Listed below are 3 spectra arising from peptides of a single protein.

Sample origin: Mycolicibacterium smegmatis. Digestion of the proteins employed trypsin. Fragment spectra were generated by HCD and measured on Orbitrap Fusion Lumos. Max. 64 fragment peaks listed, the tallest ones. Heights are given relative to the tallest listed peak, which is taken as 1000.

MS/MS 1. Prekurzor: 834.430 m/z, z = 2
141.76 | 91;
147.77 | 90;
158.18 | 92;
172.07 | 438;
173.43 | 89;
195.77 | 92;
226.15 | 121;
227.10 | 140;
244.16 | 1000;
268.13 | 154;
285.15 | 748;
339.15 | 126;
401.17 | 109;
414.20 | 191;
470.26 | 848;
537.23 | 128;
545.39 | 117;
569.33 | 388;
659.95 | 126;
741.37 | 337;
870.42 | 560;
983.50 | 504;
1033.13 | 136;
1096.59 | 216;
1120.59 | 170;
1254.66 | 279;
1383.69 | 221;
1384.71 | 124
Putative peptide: NGLEGTLIEGDVPEPK
Estimated confidence: 99%
Competing matches: none close
Interpreted peaks: y2 at 244.16, y4 at 470.26, y5 at 569.33, y7 at 741.37, y8 at 870.42, y9 at 983.50, y10 at 1096.59, y12 at 1254.66, y13 at 1383.69, b2 at 172.07, b3 at 285.15, b4 at 414.20, y2-H2O at 226.15, b3-NH3 at 268.13, PE internal at 227.10, EGDV internal at 401.17

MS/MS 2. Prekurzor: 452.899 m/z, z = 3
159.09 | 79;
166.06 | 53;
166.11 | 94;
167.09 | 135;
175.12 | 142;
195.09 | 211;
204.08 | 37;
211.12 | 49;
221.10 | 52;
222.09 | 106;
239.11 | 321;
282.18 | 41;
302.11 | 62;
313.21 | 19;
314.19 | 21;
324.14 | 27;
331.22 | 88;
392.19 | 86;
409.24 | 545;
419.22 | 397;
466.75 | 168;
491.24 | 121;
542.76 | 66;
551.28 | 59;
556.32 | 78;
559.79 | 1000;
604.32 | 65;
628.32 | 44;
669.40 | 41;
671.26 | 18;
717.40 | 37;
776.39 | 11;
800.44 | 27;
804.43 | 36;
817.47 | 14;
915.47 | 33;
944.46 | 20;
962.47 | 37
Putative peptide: THWDMLLERR
Estimated confidence: 99%
Competing matches: none close
Interpreted peaks: y1 at 175.12, y2 at 331.22, y2^2 at 166.11, y6 at 817.47, y6^2 at 409.24, y7^2 at 466.75, y8^2 at 559.79, y9^2 at 628.32, y9^3 at 419.22, b2 at 239.11, b5 at 671.26, y2-H2O at 313.21, y2-NH3 at 314.19, y4-NH3 at 556.32, y5-NH3 at 669.40, y6-NH3 at 800.44, y7-NH3 at 915.47, y8-NH3^2 at 551.28, b2-H2O at 221.10, a2 at 211.12, WD internal at 302.11, HW internal at 324.14, Imm-W at 159.09

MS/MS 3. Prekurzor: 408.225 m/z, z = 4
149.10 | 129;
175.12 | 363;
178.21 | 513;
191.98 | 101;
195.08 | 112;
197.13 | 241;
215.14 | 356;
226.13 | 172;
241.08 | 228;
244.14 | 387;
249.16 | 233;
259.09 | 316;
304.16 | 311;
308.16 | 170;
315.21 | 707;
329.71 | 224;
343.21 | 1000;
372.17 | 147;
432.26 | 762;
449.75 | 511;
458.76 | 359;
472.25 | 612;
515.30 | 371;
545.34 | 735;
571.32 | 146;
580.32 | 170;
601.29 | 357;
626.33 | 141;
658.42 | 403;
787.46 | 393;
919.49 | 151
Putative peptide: RSVEELEELLKER
Estimated confidence: 99%
Competing matches: none close
Interpreted peaks: y1 at 175.12, y2 at 304.16, y3 at 432.26, y4 at 545.34, y5 at 658.42, y5^2 at 329.71, y6 at 787.46, y7^2 at 458.76, y8^2 at 515.30, b2 at 244.14, b3 at 343.21, b4 at 472.25, b5 at 601.29, y7-H2O^2 at 449.75, b2-H2O at 226.13, a3 at 315.21, EE-H2O internal at 241.08, EE internal at 259.09, EEL internal at 372.17

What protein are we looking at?
RNA polymerase-binding protein RbpA (rbpA, A0QZ11).

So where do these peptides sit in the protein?
NGLEGTLIEGDVPEPK (58-73), THWDMLLERR (80-89), RSVEELEELLKER (89-101).

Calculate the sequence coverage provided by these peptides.
Coverage: 38 of 114 residues, 33%.